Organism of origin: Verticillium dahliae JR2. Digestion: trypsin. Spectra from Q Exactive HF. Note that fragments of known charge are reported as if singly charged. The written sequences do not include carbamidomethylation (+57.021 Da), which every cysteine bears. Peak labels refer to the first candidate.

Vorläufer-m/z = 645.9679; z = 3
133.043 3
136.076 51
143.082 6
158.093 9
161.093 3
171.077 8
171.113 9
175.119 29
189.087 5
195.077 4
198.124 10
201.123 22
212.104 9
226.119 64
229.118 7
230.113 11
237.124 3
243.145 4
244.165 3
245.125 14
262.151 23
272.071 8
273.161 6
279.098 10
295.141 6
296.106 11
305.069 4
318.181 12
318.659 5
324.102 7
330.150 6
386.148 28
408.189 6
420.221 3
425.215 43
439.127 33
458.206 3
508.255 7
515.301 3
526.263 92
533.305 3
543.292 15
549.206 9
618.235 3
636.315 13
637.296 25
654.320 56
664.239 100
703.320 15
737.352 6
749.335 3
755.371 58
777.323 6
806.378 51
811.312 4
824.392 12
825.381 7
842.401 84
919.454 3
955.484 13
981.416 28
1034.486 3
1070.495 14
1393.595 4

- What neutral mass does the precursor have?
  1934.882 Da [(m/z − 1.00728) × 3].

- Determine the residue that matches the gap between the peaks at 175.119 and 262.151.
  Observed 87.032, residue mass 87.032, matched to serine (S).

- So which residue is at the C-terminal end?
  Arginine, i.e. R.

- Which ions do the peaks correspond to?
  664.239 is PQCYD internal, 526.263 is y4, 842.401 is y7, 226.119 is PQ internal, 755.371 is y6, 654.320 is y5, 136.076 is Y immonium, 425.215 is y3, 439.127 is CYD internal, 175.119 is y1, 386.148 is PQC internal, 981.416 is b8, 637.296 is y5-NH3, 262.151 is y2, 201.123 is IS internal, 703.320 is b6, 543.292 is b5, 245.125 is y2-NH3, 955.484 is y8, 636.315 is y5-H2O, 824.392 is y7-H2O, 318.181 is b3, 230.113 is TQ internal, 296.106 is CY-CO internal, 279.098 is YD internal, 198.124 is PQ-CO internal, 158.093 is y1-NH3, 171.113 is b2, 212.104 is TQ-H2O internal, 171.077 is ST-H2O internal, 324.102 is CY internal, 229.118 is DI internal, 825.381 is y7-NH3, 508.255 is y4-H2O, 777.323 is PQCYDI internal, 737.352 is y6-H2O, 408.189 is y3-NH3, 189.087 is ST internal, 318.659 is y5-H2O++, 1393.595 is y11, 161.093 is ST-CO internal, 515.301 is a5, 133.043 is C(cam) immonium

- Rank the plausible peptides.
  LGFPQCYDISTQTYSR, very strong

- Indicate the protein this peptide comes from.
  Adenylosuccinate lyase (BJF96_g2823, A0AA44WLV3), residues 228 to 243; number of other genes with the same peptide: 1.

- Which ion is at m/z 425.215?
  The ion at m/z 425.215 is y3, corresponding to the last 3 residues (YSR), charge 1+.

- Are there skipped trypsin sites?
  No, none.

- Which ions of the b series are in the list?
  b2, b3, b5, b6 and b8.